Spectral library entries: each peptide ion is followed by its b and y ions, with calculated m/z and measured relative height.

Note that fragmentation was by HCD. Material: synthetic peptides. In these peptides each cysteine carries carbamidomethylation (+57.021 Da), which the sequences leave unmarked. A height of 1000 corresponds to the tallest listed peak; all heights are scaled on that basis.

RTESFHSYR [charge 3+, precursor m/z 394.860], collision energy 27
175.119 110 (y1);
258.156 20 (b2);
281.640 490 (y4(2+));
338.182 110 (y2);
355.174 30 (y5(2+));
379.683 120 (b6(2+));
387.199 140 (b3);
398.690 60 (y6(2+));
423.199 60 (b7(2+));
425.214 1000 (y3);
474.231 390 (b4);
504.730 30 (b8(2+));
513.736 50 (y8(2+));
562.273 390 (y4);
621.299 630 (b5);
709.342 30 (y5);
796.374 20 (y6);
1026.464 10 (y8)

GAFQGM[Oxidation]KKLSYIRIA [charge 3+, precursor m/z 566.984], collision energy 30
129.066 167 (b2);
203.139 83 (y2);
276.134 417 (b3);
359.240 83 (y3);
404.193 42 (b4);
432.723 167 (b8(2+));
472.324 167 (y4);
482.303 83 (y8(2+));
489.266 208 (b9(2+));
532.781 42 (b10(2+));
635.388 292 (y5);
648.379 1000 (y11(2+));
712.408 542 (y12(2+));
722.420 750 (y6);
748.906 83 (b13(2+));
785.942 708 (y13(2+));
835.504 417 (y7);
963.599 83 (y8)

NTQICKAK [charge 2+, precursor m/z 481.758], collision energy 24
147.113 230 (y1);
216.098 430 (b2);
218.150 150 (y2);
344.156 210 (b3);
346.245 90 (y3);
374.213 210 (y6(2+));
424.737 910 (y7(2+));
457.241 110 (b4);
506.276 510 (y4);
617.271 40 (b5);
619.360 710 (y5);
745.366 20 (b6);
747.418 1000 (y6);
816.403 170 (b7);
848.466 100 (y7)

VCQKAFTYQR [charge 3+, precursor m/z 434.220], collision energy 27
175.119 70 (y1);
233.624 20 (y3(2+));
260.106 120 (b2);
284.148 20 (y4(2+));
294.152 20 (b5(2+));
303.178 110 (y2);
388.165 20 (b3);
418.210 10 (b7(2+));
457.248 180 (y7(2+));
466.241 280 (y3);
516.260 20 (b4);
567.289 340 (y4);
587.297 50 (b5);
601.293 1000 (y9(2+));
714.357 200 (y5);
734.365 20 (b6);
785.394 240 (y6);
913.489 100 (y7)

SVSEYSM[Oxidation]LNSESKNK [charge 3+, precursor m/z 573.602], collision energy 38
131.081 25 (y2(2+));
147.113 262 (y1);
187.108 1000 (b2);
261.156 525 (y2);
274.140 88 (b3);
389.251 162 (y3);
403.182 25 (b4);
403.704 25 (y7(2+));
460.246 50 (y8(2+));
476.283 475 (y4);
533.763 100 (y9(2+));
577.280 188 (y10(2+));
605.325 125 (y5);
658.811 175 (y11(2+));
692.357 425 (y6);
723.332 25 (y12(2+));
766.849 62 (y13(2+));
806.400 625 (y7);
919.484 475 (y8);
1066.520 88 (y9);
1153.552 162 (y10);
1316.615 50 (y11)

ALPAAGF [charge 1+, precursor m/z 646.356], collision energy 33
166.086 120 (y1);
185.128 50 (b2);
223.108 120 (y2);
282.181 160 (b3);
294.145 210 (y3);
353.218 90 (b4);
365.182 90 (y4);
424.255 90 (b5);
462.235 1000 (y5);
481.277 20 (b6);
575.319 20 (y6)

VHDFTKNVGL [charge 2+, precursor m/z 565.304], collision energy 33
132.102 70 (y1);
189.123 130 (y2);
237.135 1000 (b2);
288.192 50 (y3);
352.162 280 (b3);
364.690 20 (b6(2+));
402.235 20 (y4);
421.711 290 (b7(2+));
471.246 90 (b8(2+));
499.230 90 (b4);
499.756 30 (b9(2+));
515.769 780 (y9(2+));
530.330 120 (y5);
600.278 90 (b5);
631.377 130 (y6);
728.373 140 (b6);
778.446 130 (y7);
842.416 100 (b7);
893.473 350 (y8);
941.484 30 (b8);
1030.532 30 (y9)

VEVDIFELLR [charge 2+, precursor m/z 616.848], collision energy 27
175.119 70 (y1);
229.118 990 (b2);
288.203 50 (y2);
328.187 140 (b3);
395.745 30 (y6(2+));
401.287 80 (y3);
443.214 160 (b4);
502.792 30 (y8(2+));
530.330 160 (y4);
556.298 50 (b5);
677.398 670 (y5);
790.482 270 (y6);
905.509 690 (y7);
1004.578 1000 (y8);
1133.620 140 (y9)